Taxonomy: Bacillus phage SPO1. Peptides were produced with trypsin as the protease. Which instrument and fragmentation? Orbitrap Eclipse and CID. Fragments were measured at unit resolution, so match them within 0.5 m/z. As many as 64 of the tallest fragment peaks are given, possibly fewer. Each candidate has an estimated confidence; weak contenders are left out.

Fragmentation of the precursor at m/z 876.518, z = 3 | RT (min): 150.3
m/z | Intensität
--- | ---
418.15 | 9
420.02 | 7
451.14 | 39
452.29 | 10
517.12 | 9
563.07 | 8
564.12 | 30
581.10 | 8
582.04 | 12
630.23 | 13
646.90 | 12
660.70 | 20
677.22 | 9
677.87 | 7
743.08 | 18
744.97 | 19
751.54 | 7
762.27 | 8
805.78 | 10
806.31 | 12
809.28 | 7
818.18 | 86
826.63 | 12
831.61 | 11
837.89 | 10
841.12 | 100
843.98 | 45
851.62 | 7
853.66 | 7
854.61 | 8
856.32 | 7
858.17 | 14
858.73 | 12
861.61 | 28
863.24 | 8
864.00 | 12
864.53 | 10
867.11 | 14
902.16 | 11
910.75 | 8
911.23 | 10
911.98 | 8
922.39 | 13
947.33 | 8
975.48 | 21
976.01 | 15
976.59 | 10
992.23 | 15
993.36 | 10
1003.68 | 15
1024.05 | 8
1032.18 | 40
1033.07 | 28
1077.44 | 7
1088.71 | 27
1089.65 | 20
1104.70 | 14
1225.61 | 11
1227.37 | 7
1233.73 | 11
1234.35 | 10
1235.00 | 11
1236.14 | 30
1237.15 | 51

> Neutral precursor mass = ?
2626.532 Da, calculated as (m/z − 1.00728) × 3.

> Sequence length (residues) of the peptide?
Peptide length = 16 residues.

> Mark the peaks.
{"y1": 451.14, "y2": 564.12, "y3": 677.22, "y4": 806.31, "y6": 992.23, "y15^2": 1104.70, "b1": 420.02, "b5^2": 563.07, "b7^2": 660.70, "b10^2": 818.18, "b12^2": 911.23, "b13^2": 976.01, "b14^2": 1032.18, "b10-H2O^2": 809.28, "y1 13C": 452.29, "y6 13C": 993.36}

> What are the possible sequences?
{"(+304.21)-DTGNK(+304.21)PVSLDSVELIK(+304.21)": 0.99}

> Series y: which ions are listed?
y1, y2, y3, y4, y6 and y15.